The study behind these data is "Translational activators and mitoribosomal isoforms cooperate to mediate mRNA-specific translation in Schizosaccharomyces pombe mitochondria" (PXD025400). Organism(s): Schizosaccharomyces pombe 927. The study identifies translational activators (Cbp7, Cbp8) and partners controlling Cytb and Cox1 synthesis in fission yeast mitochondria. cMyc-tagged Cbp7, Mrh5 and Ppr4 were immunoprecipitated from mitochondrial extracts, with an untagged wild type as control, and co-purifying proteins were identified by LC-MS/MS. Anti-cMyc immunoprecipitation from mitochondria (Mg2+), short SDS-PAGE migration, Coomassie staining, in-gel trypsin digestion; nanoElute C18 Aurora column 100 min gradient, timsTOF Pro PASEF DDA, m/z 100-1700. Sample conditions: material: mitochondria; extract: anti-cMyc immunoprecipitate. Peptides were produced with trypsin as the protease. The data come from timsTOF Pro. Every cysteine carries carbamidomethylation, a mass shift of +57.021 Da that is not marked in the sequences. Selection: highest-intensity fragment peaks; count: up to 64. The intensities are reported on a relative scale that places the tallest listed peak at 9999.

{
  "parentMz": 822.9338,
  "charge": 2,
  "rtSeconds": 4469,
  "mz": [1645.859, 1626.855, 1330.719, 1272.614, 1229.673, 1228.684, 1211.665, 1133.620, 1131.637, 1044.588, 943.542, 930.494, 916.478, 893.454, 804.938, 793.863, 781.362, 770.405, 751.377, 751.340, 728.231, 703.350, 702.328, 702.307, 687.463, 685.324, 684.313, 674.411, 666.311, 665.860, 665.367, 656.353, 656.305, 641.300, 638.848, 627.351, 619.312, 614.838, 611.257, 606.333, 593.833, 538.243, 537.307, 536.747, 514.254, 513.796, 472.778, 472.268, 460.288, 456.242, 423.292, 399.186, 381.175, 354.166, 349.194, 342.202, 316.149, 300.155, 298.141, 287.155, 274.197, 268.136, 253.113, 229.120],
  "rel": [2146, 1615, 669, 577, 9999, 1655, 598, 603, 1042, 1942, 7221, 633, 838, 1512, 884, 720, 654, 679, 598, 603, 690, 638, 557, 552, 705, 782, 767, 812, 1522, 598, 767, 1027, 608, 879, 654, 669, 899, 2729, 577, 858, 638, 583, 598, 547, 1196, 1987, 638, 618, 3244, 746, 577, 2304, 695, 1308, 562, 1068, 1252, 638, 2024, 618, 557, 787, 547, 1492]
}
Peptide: IDSTPSTPCLISVVR, probability 99%
Theoretical neutral mass: 1643.8553 Da
Precursor error: -1.3 ppm
Source protein: Cation-transporting ATPase 5 (cta5, O14022)
Precursor neutral mass: 1643.853 Da
Residues whose order the peaks leave open: I1-D2, P8-I11, V13-R15
Marked peaks: 229.120 (b2) | 298.141 (b3-H2O) | 316.149 (b3) | 399.186 (b4-H2O) | 460.288 (y4) | 472.268 (y8++) | 513.796 (y9-H2O++) | 514.254 (b5) | 606.333 (y11-NH3++) | 614.838 (y11++) | 656.305 (int PSTPCL) | 656.353 (y12-H2O++) | 665.367 (y12++) | 684.313 (b7-H2O) | 702.328 (b7) | 781.362 (b8-H2O) | 943.542 (y8) | 1044.588 (y9) | 1131.637 (y10) | 1211.665 (y11-NH3) | 1228.684 (y11) | 1272.614 (b12)